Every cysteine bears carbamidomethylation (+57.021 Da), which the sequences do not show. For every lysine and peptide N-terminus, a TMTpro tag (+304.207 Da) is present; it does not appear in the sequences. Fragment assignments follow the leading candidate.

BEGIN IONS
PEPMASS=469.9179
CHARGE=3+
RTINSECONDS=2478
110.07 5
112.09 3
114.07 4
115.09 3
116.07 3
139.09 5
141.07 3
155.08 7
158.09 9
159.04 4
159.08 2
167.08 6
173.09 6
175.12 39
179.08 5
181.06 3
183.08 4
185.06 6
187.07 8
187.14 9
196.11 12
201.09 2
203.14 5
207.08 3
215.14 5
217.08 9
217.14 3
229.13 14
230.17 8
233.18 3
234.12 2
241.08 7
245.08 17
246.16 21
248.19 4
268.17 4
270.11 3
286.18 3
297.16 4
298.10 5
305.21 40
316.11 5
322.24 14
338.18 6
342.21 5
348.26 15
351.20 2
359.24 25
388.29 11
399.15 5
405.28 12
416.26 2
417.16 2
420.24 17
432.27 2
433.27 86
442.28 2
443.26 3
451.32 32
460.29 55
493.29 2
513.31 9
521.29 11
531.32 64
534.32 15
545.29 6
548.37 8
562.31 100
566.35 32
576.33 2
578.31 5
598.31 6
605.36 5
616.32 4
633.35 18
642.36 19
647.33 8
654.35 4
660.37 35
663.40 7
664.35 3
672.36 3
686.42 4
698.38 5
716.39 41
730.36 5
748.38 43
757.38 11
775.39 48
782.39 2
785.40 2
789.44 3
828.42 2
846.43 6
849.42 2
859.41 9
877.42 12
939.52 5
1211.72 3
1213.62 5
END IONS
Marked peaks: 112.09 (immonium R-NH3), 155.08 (int(AT-H2O)), 158.09 (y1-NH3), 159.08 (int(AD-CO)), 173.09 (int(AT)), 175.12 (y1), 183.08 (int(EA-H2O)), 187.07 (int(AD)), 187.14 (int(TL-CO)), 201.09 (int(EA)), 215.14 (int(TL)), 217.08 (int(DE-CO)), 229.13 (y2-NH3), 245.08 (int(DE)), 246.16 (y2), 268.17 (int(ATL-H2O)), 286.18 (int(ATL)), 298.10 (int(EAD-H2O)), 305.21 (cleaved tag), 316.11 (int(EAD)), 342.21 (y3-NH3), 359.24 (y3), 405.28 (a1), 417.16 (int(DEAT)), 433.27 (b1), 442.28 (y4-H2O), 443.26 (y4-NH3), 460.29 (y4), 513.31 (y5-H2O), 531.32 (y5), 534.32 (a2), 545.29 (b2-NH3), 562.31 (b2), 605.36 (a3), 616.32 (b3-NH3), 633.35 (b3), 642.36 (y6-H2O), 660.37 (y6), 730.36 (b4-H2O), 748.38 (b4), 757.38 (y7-H2O), 775.39 (y7), 828.42 (y8-H2O), 846.43 (y8), 849.42 (a5), 859.41 (b5-H2O), 877.42 (b5)
Top candidate: QEADEATLAR - 99%
PTMs: only the fixed ones; Elemental formula: C52[13C]7H99N15[15N]2O22; Calculated monoisotopic mass: 1406.7326 Da; Bond coverage: 9 of 9; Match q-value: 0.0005; Source protein: Glial fibrillary acidic protein (Gfap, P47819); Residues: 172-181; Species: Rattus norvegicus; Precursor neutral mass: 1406.732 Da; Stretches of unproven order: none

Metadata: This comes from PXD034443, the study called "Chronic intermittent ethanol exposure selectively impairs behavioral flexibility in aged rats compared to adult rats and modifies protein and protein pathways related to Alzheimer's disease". Sample species: Rattus norvegicus. Sample conditions: material: hippocampus; time: aged (70 weeks old at start); extract: phosphopeptide enrichment; tmt mix: ethanol gavage and water gavage rats; fraction: 11. For digestion, trypsin was used. The experiment used Q Exactive HF as its mass spectrometer.